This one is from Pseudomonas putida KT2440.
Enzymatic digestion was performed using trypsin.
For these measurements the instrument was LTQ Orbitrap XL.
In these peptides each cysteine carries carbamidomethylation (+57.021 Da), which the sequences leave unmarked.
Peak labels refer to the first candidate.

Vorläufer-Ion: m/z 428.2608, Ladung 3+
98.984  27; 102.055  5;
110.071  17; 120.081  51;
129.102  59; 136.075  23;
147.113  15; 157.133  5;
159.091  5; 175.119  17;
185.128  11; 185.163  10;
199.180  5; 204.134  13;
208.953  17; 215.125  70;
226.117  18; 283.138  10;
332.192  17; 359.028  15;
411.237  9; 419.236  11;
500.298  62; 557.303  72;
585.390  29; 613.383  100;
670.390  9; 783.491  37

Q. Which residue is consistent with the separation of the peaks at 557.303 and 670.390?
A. Delta = 113.087; match: leucine or isoleucine (L/I) (residue mass 113.084).

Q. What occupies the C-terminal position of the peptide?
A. K, that is, lysine.

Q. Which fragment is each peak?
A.
ion	m/z
y1 +K	147.113
y2 +G	204.134
y4 +GA	332.192
y5++ +P	215.125
y7 +GA	557.303
y8 +L	670.390
b4	500.298
b5 +L	613.383
b7 +LG	783.491
y1-H2O	129.102
a5	585.390
int(GAP)	226.117
int(GAPG)	283.138

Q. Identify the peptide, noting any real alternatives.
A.
* MRVILLGAPGAGK (99%)

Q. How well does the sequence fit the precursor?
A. Taking 428.2603 as the calculated m/z, the error equals +1.1 ppm.

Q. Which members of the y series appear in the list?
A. y1, y2, y4, y5, y7 and y8.